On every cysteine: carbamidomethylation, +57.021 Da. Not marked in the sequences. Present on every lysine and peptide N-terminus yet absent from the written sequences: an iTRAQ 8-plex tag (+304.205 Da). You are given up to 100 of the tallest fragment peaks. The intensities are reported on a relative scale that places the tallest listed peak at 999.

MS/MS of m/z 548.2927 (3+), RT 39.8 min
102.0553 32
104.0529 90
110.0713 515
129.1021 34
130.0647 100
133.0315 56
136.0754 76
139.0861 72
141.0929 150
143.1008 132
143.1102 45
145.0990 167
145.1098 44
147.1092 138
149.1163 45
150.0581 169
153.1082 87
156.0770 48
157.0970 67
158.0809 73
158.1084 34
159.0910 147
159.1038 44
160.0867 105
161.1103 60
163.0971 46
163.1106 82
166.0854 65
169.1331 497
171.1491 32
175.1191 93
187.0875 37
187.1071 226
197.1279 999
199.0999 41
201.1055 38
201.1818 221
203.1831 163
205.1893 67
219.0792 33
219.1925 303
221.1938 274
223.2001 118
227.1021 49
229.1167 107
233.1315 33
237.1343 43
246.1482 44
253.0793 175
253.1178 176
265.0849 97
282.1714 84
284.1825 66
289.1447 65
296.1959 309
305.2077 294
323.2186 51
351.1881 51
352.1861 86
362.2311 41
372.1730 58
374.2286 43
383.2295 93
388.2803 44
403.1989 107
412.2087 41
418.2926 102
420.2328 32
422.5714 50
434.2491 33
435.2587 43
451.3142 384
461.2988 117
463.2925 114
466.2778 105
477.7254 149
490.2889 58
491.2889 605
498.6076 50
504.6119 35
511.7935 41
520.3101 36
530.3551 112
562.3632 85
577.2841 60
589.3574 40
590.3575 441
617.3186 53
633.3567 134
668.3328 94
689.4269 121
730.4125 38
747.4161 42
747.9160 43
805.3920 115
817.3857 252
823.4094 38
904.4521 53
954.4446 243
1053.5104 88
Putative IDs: {"WVVHGRPEIDM": "very strong"}
Theoretical neutral mass: 1641.8604 Da | Precursor error: -2.5 ppm | Bond coverage: 8 of 10 | Protein match: Putative sarcosine dehydrogenase, mitochondrial isoform 1 (C7M84_018320, A0A3R7NQ54) | Species: Penaeus vannamei | Termini: one end was not made by the enzyme | Order not shown by the fragments: G5-R6, P7-E8
What each peak is:
m/z 491.2889: b(1)
m/z 110.0713: Imm-H
m/z 590.3575: b(2)
m/z 817.3857: y(7)
m/z 954.4446: y(8)
m/z 150.0581: y(1)
m/z 477.7254: y(8)++
m/z 159.0910: Imm-W
m/z 633.3567: b(8)++
m/z 689.4269: b(3)
m/z 463.2925: a(1)
m/z 265.0849: y(2)
m/z 104.0529: Imm-M
m/z 1053.5104: y(9)
m/z 562.3632: a(2)
m/z 372.1730: y(6)-NH3++
m/z 351.1881: HGR internal
m/z 747.9160: b(10)++ isotope
m/z 747.4161: b(10)++
m/z 511.7935: b(6)-NH3++
m/z 520.3101: b(6)++
m/z 102.0553: Imm-E

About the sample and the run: The sample derives from Penaeus vannamei. The sample: material: hepatopancreas; treatment: white spot syndrome virus infection; time: 12 h post infection. Enzyme used for proteolysis: trypsin. Recorded on Q Exactive HF.